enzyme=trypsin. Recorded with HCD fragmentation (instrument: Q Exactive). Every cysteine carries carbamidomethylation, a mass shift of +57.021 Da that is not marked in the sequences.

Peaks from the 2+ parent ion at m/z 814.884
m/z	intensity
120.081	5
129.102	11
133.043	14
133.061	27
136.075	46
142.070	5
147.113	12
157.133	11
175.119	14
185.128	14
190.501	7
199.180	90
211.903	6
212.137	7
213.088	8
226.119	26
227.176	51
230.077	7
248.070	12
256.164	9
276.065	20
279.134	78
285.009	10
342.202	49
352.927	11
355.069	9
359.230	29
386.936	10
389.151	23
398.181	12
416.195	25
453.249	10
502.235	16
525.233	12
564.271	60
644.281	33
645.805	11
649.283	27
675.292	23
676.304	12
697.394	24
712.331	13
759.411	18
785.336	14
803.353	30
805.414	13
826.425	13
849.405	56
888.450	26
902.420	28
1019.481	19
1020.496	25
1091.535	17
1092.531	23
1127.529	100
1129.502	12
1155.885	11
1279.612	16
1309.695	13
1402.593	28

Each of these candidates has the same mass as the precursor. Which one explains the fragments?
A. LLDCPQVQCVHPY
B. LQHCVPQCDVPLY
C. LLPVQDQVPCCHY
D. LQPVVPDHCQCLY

A = LLDCPQVQCVHPY. Matching the b and y ions to the spectrum gives 13 for A, 0 for B, 2 for C and 0 for D.

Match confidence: 0.99
Labelled peaks: C(cam) immonium 133.04, Y immonium 136.08, a2 199.18, internal-PQ 226.12, b2 227.18, internal-DC-CO 248.07, internal-DC 276.07, y2 279.13, b3 342.20, internal-LDC 389.15, y3-H2O 398.18, y3 416.20, internal-PQVQ 453.25, b4 502.24, y9^2+ 564.27, y10^2+ 644.28, y5 675.29, y6 803.35, b7 826.43, y7 902.42, y9 1127.53, y11 1402.59